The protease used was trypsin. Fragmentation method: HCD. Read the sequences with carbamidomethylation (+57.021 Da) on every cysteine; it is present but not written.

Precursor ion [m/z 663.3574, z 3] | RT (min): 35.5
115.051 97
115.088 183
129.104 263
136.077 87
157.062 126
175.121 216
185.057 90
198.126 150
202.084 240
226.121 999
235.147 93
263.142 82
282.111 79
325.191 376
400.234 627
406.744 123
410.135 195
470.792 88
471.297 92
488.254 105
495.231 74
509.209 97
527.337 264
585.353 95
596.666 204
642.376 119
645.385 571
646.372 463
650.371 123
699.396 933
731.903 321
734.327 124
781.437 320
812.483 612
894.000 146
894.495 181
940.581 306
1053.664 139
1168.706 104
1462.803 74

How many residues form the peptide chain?
18 amino acid residues.

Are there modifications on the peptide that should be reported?
The answer is no.

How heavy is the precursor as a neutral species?
Take the m/z, subtract 1.00728, multiply what remains by 3, and you get 1987.050 Da.

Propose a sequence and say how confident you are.
SNPQVYMDIKIGNKPAGR
Certainty: 99%

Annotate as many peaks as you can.
226.121 = internal-PQ, 699.396 = y(7), 400.234 = y(4), 812.483 = y(8), 325.191 = internal-PQV, 731.903 = y(13)++, 781.437 = y(14)++, 940.581 = y(9), 527.337 = y(10)++, 202.084 = b(2), 175.121 = y(1), 894.495 = y(16)++ isotope, 198.126 = internal-PQ-CO, 894.000 = y(16)++, 1053.664 = y(10), 734.327 = internal-PQVYMD, 650.371 = y(12)++, 406.744 = y(8)++, 642.376 = y(6), 488.254 = internal-PQVY, 509.209 = internal-VYMD, 235.147 = internal-VY-CO, 471.297 = y(9)++ isotope, 185.057 = b(2)-NH3, 470.792 = y(9)++, 136.077 = immonium Y, 263.142 = internal-VY, 282.111 = b(3)-NH3, 1462.803 = y(13)